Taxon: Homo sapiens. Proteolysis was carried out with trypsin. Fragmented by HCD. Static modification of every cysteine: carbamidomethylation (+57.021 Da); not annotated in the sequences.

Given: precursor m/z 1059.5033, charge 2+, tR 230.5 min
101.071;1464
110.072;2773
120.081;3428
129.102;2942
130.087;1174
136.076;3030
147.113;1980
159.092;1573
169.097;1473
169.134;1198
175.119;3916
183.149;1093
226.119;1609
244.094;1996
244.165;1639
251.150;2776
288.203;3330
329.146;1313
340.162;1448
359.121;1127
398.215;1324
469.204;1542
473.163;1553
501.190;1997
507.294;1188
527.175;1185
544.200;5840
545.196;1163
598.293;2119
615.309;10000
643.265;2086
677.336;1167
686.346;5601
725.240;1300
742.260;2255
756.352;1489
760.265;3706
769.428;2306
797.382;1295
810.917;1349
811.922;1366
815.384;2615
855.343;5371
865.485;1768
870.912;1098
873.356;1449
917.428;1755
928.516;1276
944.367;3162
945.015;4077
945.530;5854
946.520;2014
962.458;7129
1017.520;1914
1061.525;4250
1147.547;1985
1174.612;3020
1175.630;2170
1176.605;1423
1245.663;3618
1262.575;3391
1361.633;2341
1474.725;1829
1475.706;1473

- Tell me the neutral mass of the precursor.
  Subtract 1.00728 from the m/z and multiply the result by 2: 2116.992 Da.

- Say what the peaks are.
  [(147.113, "y1 +K"), (615.309, "y5"), (686.346, "y6 +A"), (815.384, "y7 +E"), (962.458, "y8 +F"), (1061.525, "y9 +V"), (1174.612, "y10 +L"), (244.094, "b2 +[Carbamyl]-AE"), (359.121, "b3 +D"), (473.163, "b4 +N"), (544.200, "b5 +A"), (873.356, "b8 +DTL"), (129.102, "y1-H2O"), (130.087, "y1-NH3"), (797.382, "y7-H2O"), (527.175, "b5-NH3"), (742.260, "b7-H2O"), (855.343, "b8-H2O"), (169.097, "internal AP"), (340.162, "internal PNQ"), (469.204, "internal PNQE"), (101.071, "imm. Q"), (120.081, "imm. F")]

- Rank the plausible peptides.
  {"[Carbamyl]-AEDNADTLALVFEAPNQEK": "confident"}

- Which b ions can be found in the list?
  b2, b3, b4, b5 and b8.

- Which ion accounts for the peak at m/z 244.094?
  What appears at m/z 244.094 is b2, namely the first 2 residues (AE), charge 1+.

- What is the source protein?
  Proliferating cell nuclear antigen (PCNA, P12004), residues 92 to 110.

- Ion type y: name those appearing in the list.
  y1, y5, y6, y7, y8, y9 and y10.